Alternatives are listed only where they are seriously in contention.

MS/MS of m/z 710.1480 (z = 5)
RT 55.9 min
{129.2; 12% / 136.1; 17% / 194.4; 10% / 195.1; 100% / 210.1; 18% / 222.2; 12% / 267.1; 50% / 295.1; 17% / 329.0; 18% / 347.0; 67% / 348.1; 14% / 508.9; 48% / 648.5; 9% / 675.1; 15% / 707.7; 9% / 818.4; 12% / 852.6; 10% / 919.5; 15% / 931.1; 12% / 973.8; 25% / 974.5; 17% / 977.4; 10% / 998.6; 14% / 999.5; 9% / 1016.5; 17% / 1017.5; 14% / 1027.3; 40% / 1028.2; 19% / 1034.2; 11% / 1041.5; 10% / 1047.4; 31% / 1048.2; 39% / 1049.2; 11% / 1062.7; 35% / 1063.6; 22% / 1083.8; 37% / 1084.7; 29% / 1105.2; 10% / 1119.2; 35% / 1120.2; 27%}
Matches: {"MYLGYEYVTAIRNLREGTCPEAPTDECKPVK": "strong"}
Modifications: none | Calculated monoisotopic mass: 3545.6993 Da | Mass error: +1.2 ppm | Explained intensity: 29% | Cleavages seen: 6 of 30 | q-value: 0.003 | Organism: Homo sapiens | Measured neutral mass: 3545.704 Da
Peak labels: 818.4 y7; 919.5 y8; 1016.5 y9; 508.9 y9 2+; 852.6 y16 2+; 1047.4 y28 3+; 295.1 b2; 129.2 y1-H2O; 998.6 y9-H2O; 267.1 a2; 136.1 Y immonium; 999.5 y9-H2O iso1; 1017.5 y9 iso1

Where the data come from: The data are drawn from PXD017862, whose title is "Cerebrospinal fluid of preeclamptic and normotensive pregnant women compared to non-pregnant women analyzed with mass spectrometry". The sample derives from Homo sapiens. Sample conditions: material: cerebrospinal fluid. The peptides come from proteins digested with trypsin. Acquisition details: instrument Orbitrap Fusion Lumos, fragmentation HCD. Fragment masses are of low resolution, good to about 0.5 m/z.